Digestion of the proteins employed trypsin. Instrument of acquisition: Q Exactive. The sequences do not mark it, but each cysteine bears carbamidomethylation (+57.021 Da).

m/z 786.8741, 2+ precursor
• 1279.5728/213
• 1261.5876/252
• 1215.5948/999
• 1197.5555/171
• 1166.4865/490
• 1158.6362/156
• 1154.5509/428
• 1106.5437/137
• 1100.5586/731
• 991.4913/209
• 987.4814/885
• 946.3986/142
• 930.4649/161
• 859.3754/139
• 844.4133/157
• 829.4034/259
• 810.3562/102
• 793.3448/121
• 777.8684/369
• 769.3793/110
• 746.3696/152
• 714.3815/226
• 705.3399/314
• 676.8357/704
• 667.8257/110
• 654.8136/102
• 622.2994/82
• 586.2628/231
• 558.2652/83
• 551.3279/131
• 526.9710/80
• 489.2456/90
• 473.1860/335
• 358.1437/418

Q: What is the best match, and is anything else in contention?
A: YGHDLGTDYSGIFK [high]

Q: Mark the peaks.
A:
473.1860 → b4
551.3279 → y5
586.2628 → b5
667.8257 → y12-H2O++
676.8357 → y12++
705.3399 → y13++
714.3815 → y6
777.8684 → prec-H2O++
829.4034 → y7
930.4649 → y8
987.4814 → y9
1100.5586 → y10
1166.4865 → b11
1197.5555 → y11-H2O
1215.5948 → y11
1279.5728 → b12

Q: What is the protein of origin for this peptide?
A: Protein ILITYHIA (ILA, F4I893), residues 1186 to 1199; the same sequence is also encoded elsewhere (other genes: 4).

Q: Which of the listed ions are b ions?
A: b4, b5, b11 and b12.